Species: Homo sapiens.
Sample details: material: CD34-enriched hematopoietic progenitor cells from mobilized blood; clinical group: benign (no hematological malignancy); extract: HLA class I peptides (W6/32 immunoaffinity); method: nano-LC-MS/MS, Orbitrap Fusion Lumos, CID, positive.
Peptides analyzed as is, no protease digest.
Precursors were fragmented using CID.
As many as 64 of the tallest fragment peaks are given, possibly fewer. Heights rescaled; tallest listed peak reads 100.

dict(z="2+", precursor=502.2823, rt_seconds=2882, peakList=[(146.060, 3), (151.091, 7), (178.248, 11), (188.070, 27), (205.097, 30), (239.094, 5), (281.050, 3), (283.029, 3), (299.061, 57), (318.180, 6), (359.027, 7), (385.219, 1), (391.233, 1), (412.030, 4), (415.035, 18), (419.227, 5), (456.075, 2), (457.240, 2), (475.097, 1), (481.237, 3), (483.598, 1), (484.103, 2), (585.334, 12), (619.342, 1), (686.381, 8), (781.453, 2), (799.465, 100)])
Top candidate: KAGQTVTIW [99%]
PTMs: none
Molecular formula: C46H74N12O13
Calculated mass: 1002.5498 Da
Precursor mass error: +0.2 ppm
Cleavages seen: 4 of 8
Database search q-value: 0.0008
Protein: Lamin-B1 (LMNB1, P20700)
Position in protein: 491-499
Organism: Homo sapiens
Measured neutral mass: 1002.550 Da
Peaks accounted for: y_1 at 205.10, y_2 at 318.18, y_3 at 419.23, y_5 at 619.34, b_4 at 385.22, b_6 at 585.33, b_7 at 686.38, b_8 at 799.47, b_8-H2O at 781.45, b_8-H2O²⁺ at 391.23